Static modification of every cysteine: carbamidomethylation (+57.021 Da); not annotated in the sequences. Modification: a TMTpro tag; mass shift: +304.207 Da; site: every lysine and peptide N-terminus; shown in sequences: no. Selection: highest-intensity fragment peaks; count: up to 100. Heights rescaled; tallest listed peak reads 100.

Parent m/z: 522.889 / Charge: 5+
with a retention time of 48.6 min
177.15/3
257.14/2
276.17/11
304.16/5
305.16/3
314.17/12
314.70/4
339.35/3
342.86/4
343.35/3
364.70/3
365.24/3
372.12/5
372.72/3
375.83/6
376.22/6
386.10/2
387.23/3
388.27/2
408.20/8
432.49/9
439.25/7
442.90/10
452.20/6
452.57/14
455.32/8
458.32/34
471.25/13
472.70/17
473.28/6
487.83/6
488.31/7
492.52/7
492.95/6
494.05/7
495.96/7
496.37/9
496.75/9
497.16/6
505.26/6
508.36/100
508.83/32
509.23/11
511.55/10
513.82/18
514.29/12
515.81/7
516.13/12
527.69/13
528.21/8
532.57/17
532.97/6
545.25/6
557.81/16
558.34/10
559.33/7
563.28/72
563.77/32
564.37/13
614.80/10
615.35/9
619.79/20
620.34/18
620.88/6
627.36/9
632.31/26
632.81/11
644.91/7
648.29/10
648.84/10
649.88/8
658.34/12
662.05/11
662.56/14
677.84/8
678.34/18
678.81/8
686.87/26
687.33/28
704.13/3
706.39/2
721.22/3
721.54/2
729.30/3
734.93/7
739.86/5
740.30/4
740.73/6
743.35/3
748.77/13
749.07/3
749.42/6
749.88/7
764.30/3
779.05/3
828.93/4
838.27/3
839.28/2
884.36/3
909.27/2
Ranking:
1. HANPCGIAIGSNVAEAHRK (0.99)
Modifications: only the fixed ones; Calculated mass: 2609.4106 Da; Share of listed intensity explained: 33%; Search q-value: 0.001; Protein: Bifunctional purine biosynthesis protein PurH (purH, A0A291QEP5); Organism: Streptomyces formicae; Neutral mass: 2609.409 Da; Order taken from the database: H1-N3, P4-C5, S11-N12, A14-K19
Peaks accounted for: 314.17 -> b3++; 442.90 -> b5++; 458.32 -> y10+++; 471.25 -> b6++; 508.36 -> y6++; 527.69 -> b7++; 563.28 -> b8++; 619.79 -> b9++; 627.36 -> b3; 648.84 -> b10++; 658.34 -> y9++; 687.33 -> y10++; 748.77 -> b12++; 884.36 -> b5

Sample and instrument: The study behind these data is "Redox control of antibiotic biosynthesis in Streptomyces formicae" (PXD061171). Species sampled: Streptomyces formicae. Conditions of this sample: material: whole-cell biomass; medium: SFM agar; time: 5 days growth. Digestion protease: trypsin. The spectra come from Orbitrap Eclipse, and fragmentation was by CID. Fragments were measured at unit resolution, so match them within 0.5 m/z.